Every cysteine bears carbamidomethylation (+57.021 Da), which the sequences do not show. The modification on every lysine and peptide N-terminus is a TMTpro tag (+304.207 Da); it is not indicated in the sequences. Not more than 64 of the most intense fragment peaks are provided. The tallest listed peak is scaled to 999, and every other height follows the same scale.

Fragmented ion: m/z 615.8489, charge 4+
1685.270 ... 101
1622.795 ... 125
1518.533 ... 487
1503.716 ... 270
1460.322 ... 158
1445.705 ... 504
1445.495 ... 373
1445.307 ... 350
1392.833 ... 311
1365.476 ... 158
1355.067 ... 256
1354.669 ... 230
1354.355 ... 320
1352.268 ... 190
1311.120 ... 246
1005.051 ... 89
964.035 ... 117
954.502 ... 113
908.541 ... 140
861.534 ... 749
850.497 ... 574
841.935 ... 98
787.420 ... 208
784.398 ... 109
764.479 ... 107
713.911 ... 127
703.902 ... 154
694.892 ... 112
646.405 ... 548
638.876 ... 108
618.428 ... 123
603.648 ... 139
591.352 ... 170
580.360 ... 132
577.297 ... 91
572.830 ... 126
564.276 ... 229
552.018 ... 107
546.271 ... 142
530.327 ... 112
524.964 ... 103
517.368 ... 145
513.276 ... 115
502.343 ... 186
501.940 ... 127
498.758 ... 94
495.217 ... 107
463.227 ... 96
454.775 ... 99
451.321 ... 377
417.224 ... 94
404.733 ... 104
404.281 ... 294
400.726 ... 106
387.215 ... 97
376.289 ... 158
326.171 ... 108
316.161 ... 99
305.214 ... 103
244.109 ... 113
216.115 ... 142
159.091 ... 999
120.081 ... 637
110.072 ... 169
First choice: VLEFGWPDLHTPALEK
How sure: 99%
Lower-ranked matches: -
Molecular formula: C104[13C]14H180N22[15N]4O30
Calculated monoisotopic mass: 2459.3710 Da
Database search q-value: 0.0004
Source protein: Tensin-1 (TNS1, Q9HBL0)
Protein positions: 199-214
Protein's organism: Homo sapiens
Order not fixed by the main ion series: F4-G5, W6-T11, A13-L14
Fragment ions: [(159.09, "imm W"), (861.53, "y(5)"), (120.08, "imm F"), (850.50, "b(5)"), (646.41, "b(3)"), (451.32, "y(1)"), (404.28, "b(1)"), (564.28, "int PDLHT"), (110.07, "imm H"), (376.29, "a(1)"), (703.90, "y(10)-H2O²⁺"), (517.37, "b(2)"), (580.36, "y(2)"), (326.17, "int PDL"), (764.48, "y(4)"), (305.21, "tag ion"), (463.23, "int PDLH")]

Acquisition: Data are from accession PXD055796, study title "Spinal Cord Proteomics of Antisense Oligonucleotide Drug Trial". The sample was obtained from Homo sapiens. Sample conditions: run type: fraction series; material: spinal cord tissue; extract: high-pH reversed-phase peptide fraction; fraction: 23. The proteins had been digested by trypsin. Measured on Orbitrap Astral (HCD).